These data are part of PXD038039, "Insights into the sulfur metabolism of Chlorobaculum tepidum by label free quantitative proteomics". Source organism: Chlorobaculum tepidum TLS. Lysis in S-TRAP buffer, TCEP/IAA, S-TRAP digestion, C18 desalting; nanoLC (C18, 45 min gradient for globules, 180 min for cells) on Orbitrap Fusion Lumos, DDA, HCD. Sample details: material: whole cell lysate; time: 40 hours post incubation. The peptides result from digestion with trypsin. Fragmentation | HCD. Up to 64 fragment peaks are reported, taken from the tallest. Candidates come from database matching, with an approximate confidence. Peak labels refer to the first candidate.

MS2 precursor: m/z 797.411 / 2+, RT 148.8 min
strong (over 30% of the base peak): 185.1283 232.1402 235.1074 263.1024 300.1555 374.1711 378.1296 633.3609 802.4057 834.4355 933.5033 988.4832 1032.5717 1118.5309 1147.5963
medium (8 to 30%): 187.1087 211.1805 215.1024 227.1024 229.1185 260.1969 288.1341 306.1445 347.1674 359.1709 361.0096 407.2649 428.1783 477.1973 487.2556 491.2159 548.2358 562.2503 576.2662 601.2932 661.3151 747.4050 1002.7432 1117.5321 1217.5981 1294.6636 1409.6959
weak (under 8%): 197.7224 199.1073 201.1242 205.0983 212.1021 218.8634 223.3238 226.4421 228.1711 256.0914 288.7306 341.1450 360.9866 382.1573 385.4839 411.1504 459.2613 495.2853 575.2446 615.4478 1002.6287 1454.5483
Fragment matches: 185.1283 = b2, 187.1087 = VS internal, 199.1073 = PE-CO internal, 201.1242 = ID-CO internal, 212.1021 = NP internal, 215.1024 = DV internal, 227.1024 = PE internal, 229.1185 = ID internal, 235.1074 = DF-CO internal, 260.1969 = y2, 263.1024 = DF internal, 300.1555 = b3, 341.1450 = NPE internal, 374.1711 = PEF internal, 378.1296 = DFD internal, 407.2649 = y3, 428.1783 = SNPE internal, 477.1973 = DFDV internal, 487.2556 = PEFL internal, 491.2159 = IDFD internal, 562.2503 = b5, 633.3609 = y5, 661.3151 = b6, 747.4050 = y6, 834.4355 = y7, 933.5033 = y8, 1032.5717 = y9, 1147.5963 = y10, 1294.6636 = y11, 1409.6959 = y12
Top hit: AIDFDVVSNPEFLK
Assignment confidence: 99%
Chemical formula: C74H112N16O23
Share of listed intensity explained: 70%
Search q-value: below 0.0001
Source protein: UDP-glucose 6-dehydrogenase (CT1177, Q8KD77)
Residues: 144-157
Precursor neutral mass: 1592.807 Da
Residues the ladder does not order: A1-I2, P10-E11, L13-K14